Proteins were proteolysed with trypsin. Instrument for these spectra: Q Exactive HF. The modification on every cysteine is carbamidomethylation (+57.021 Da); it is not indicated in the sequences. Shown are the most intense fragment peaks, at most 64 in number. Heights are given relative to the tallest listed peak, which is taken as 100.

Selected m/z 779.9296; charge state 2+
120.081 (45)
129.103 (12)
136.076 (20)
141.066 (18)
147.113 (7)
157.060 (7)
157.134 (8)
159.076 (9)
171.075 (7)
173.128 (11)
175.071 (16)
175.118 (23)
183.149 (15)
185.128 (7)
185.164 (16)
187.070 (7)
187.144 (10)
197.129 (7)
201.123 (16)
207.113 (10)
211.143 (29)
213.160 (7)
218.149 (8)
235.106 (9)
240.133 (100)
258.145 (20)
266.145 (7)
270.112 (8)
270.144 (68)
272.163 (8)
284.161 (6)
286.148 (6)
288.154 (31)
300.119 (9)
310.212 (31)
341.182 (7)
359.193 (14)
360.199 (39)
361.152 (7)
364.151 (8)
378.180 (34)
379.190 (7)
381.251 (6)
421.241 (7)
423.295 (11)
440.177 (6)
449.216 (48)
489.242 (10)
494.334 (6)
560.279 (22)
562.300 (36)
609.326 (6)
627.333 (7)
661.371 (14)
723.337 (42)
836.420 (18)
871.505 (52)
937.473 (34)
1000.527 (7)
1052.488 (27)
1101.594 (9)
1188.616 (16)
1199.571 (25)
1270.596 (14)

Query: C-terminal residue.
Lysine (K).

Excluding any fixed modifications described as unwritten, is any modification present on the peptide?
Negative.

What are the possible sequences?
GTVISTEPLVIACAK [high]

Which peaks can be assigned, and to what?
129.103 -> y1-H2O | 141.066 -> b2-H2O | 147.113 -> y1 | 159.076 -> b2 | 201.123 -> y2-NH3 | 218.149 -> y2 | 240.133 -> b3-H2O | 258.145 -> b3 | 310.212 -> PLV internal | 361.152 -> y3-NH3 | 378.180 -> y3 | 423.295 -> PLVI internal | 449.216 -> y4 | 494.334 -> PLVIA internal | 562.300 -> y5 | 661.371 -> y6 | 871.505 -> y8 | 1101.594 -> y10 | 1188.616 -> y11

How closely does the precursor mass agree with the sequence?
Error in ppm: +0.7 (calculated m/z 779.9291).